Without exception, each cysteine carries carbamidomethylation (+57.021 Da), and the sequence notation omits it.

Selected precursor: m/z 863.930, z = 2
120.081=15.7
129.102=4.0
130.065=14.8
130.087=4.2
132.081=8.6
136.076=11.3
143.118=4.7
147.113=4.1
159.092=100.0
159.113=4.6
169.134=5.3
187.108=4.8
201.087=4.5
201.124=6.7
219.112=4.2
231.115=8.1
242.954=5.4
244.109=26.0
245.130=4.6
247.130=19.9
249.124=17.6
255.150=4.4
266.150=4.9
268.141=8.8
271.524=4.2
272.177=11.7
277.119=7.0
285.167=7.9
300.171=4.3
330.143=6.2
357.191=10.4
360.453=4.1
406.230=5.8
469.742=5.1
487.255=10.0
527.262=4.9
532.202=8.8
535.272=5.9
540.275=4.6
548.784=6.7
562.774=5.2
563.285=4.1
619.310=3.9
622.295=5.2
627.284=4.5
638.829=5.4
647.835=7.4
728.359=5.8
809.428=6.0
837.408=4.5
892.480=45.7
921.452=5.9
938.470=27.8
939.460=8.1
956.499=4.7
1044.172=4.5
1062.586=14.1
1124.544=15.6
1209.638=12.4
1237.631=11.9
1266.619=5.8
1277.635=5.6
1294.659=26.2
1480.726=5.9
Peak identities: y2 = 247.130; b2 = 285.167; b7 = 809.428; b8 = 938.470; b8^2 = 469.742; b9 = 1124.544; b9^2 = 562.774; b10 = 1237.631; b10^2 = 619.310; b11 = 1294.659; b11^2 = 647.835; b12 = 1480.726; b2-NH3 = 268.141; b5-NH3 = 622.295; b8-NH3 = 921.452; b11-NH3 = 1277.635; b11-H2O^2 = 638.829; a10 = 1209.638; int GW = 244.109; int WI-CO = 272.177; int WI = 300.171; int WIG = 357.191; immonium W = 159.092
Proposed sequence: QRPEQGLEWIGWID - 99%
Mods: none | Formula: C79H115N21O23 | Monoisotopic mass: 1725.8475 Da | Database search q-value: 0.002 | Specificity: one end was not made by the enzyme | Residues whose order the peaks leave open: Q1-R2, P3-L7, I13-D14

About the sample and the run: Protease: trypsin. The peptide ions were fragmented by HCD; the mass spectrometer was Q Exactive HF.